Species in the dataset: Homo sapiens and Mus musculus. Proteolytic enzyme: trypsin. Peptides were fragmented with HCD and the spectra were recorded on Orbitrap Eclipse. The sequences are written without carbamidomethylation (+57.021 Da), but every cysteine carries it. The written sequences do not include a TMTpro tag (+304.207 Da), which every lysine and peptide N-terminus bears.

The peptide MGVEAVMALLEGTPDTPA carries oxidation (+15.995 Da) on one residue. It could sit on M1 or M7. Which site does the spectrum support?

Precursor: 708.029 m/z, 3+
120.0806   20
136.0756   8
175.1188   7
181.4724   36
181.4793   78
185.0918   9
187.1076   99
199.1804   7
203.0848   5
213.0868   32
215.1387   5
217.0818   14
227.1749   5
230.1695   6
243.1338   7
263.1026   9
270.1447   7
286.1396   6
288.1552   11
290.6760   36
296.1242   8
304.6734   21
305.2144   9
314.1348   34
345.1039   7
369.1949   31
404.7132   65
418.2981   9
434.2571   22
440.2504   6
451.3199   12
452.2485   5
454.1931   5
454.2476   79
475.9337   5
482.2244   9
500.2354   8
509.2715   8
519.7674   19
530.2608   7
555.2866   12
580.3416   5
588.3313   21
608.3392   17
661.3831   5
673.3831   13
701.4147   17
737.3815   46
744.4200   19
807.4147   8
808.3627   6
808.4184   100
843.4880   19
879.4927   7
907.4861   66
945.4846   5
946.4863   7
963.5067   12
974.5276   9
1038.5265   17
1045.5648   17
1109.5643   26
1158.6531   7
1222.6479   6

Take b4 at 737.3815, b5 at 808.4184 and b6 at 907.4861: this evidence fits M1 and not M7. Position of the modification: M1. Written out: M(+15.99)GVEAVMALLEGTPDTPA.

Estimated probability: 0.99
Ions assigned: y2 at 187.1076, y3-H2O at 270.1447, internal GVE at 286.1396, y3 at 288.1552, internal TPD-H2O at 296.1242, tag ion at 305.2144, internal TPD at 314.1348, b1 at 452.2485, y5-H2O at 482.2244, y5 at 500.2354, b2 at 509.2715, a3 at 580.3416, b3 at 608.3392, b4-CH4SO at 673.3831, b4 at 737.3815, b5-CH4SO at 744.4200, b5 at 808.4184, b6-CH4SO at 843.4880, a6 at 879.4927, b6 at 907.4861, b7-CH4SO at 974.5276, b7 at 1038.5265, b8-CH4SO at 1045.5648, b8 at 1109.5643, b9-CH4SO at 1158.6531, b9 at 1222.6479